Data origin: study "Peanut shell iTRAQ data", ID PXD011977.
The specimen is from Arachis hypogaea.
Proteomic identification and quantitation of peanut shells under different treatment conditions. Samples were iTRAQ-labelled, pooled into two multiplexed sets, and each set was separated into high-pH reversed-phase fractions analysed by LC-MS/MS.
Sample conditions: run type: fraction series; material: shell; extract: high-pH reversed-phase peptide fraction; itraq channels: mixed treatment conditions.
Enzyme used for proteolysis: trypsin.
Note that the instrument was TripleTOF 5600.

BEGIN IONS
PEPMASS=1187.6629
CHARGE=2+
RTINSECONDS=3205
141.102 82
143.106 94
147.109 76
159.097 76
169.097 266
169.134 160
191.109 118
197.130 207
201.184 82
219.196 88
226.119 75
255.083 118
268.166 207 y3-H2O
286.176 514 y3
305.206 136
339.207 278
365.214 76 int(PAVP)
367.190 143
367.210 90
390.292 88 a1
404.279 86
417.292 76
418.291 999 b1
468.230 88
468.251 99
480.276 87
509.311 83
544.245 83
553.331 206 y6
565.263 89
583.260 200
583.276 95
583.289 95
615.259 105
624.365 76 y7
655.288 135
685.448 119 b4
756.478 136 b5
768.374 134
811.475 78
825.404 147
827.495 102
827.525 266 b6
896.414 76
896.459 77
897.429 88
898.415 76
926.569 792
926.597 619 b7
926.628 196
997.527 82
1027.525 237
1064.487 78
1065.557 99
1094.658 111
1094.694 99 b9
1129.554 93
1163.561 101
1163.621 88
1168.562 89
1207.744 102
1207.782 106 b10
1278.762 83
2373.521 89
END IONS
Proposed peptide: [+304.2054]-IPVAAAVPALAN[+0.9840]DIEAPAVPVA
Confidence: 85%
Close rivals: anything else (15%)
Modifications: an iTRAQ 8-plex tag on the N-terminus and deamidation on N12 | Molecular formula: C102[13C]7H180N25[15N]O32 | Monoisotopic mass: 2373.3462 Da | Precursor error: -14.7 ppm | Bonds covered: 10 of 21 | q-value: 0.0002 | Neutral mass: 2373.311 Da | Order not fixed by the main ion series: P2-A4, P8-A9, A11-E15, P17-V19, P20-A22